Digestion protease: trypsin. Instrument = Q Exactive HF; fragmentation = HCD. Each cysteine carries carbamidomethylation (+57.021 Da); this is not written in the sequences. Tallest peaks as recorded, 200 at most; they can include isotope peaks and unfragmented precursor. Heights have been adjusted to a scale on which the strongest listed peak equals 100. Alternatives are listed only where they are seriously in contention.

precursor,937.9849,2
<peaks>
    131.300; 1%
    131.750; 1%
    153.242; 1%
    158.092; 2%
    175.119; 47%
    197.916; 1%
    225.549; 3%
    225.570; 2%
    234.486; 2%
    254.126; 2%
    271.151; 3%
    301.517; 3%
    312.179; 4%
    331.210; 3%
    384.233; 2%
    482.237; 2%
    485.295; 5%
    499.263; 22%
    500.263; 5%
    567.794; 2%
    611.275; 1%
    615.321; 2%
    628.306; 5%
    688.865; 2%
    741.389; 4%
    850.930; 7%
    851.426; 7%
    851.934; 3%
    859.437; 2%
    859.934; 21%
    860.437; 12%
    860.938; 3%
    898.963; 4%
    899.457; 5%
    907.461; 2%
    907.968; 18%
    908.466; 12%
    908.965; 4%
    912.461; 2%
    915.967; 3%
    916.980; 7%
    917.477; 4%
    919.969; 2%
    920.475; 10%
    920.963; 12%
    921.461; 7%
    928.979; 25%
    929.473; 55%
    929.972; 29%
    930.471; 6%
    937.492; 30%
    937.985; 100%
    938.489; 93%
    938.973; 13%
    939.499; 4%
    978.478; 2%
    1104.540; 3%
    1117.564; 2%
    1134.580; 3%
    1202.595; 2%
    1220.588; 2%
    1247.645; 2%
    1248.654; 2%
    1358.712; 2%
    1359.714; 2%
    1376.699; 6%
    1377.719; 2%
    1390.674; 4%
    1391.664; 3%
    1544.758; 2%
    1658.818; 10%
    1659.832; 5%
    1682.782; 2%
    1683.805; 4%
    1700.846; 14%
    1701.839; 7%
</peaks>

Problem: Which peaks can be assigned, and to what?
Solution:
- 158.09: y_1-NH3
- 175.12: y_1
- 254.13: b_2-NH3
- 271.15: b_2
- 384.23: b_3
- 482.24: b_4-NH3
- 485.30: y_4
- 499.26: b_4
- 500.26: b_4 13C
- 567.79: y_10(2+)
- 611.28: b_5-NH3
- 615.32: y_11-H2O(2+)
- 628.31: b_5
- 688.87: y_12(2+)
- 741.39: b_6
- 850.93: b_15(2+)
- 851.43: b_15(2+) 13C
- 851.93: b_15(2+) 13C2
- 928.98: parent-H2O(2+)
- 929.47: parent-NH3(2+)
- 929.97: parent-NH3(2+) 13C
- 930.47: parent-NH3(2+) 13C2
- 937.99: parent(2+)
- 938.49: parent(2+) 13C
- 1104.54: b_9
- 1117.56: y_10-NH3
- 1134.58: y_10
- 1376.70: y_12
- 1390.67: b_12
- 1544.76: b_14
- 1683.81: b_15-NH3
- 1700.85: b_15
- 1701.84: b_15 13C

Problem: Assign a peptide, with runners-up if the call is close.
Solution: NRLDEIPHETANPGRR
Probability correct: 99%

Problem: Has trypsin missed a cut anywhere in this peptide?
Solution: The enzyme failed to cut after R2 and R15, giving a count of 2.

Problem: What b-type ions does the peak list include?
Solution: b2, b3, b4, b5, b6, b9, b12, b14 and b15.